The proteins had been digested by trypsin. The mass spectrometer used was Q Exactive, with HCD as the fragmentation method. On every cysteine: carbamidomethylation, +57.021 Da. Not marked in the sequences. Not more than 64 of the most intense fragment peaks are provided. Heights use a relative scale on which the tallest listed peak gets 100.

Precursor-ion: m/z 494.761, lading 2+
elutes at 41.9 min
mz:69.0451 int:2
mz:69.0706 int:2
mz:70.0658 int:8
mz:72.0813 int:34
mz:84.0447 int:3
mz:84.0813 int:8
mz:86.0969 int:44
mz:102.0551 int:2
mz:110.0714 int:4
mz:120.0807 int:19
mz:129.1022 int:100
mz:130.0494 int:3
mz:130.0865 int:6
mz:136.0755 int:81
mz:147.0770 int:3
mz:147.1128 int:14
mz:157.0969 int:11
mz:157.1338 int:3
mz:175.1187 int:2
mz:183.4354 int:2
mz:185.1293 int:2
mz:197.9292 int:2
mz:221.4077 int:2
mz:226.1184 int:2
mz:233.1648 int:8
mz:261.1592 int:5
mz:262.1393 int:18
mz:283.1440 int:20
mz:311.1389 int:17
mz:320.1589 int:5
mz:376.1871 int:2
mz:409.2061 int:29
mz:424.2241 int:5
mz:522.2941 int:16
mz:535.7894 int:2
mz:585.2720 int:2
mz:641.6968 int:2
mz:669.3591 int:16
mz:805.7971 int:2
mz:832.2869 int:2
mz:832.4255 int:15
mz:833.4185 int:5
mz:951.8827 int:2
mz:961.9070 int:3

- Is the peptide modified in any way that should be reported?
  No modifications to list.

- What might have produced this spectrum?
  GVYFIFDK (99%)

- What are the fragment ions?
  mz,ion
72.08,immonium V
84.08,immonium K-NH3
86.10,immonium L/I
120.08,immonium F
129.10,a2
130.09,y1-NH3
136.08,immonium Y
147.11,y1
157.10,b2
233.16,int(FI-CO)
261.16,int(FI)
262.14,y2
283.14,int(YF-CO)
311.14,int(YF)
320.16,b3
376.19,int(IFD)
409.21,y3
424.22,int(YFI)
522.29,y4
669.36,y5
832.43,y6

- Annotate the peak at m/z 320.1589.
  Assignment for m/z 320.1589: b3, i.e. the first 3 residues (GVY), charge 1+.

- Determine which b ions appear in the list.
  b2 and b3.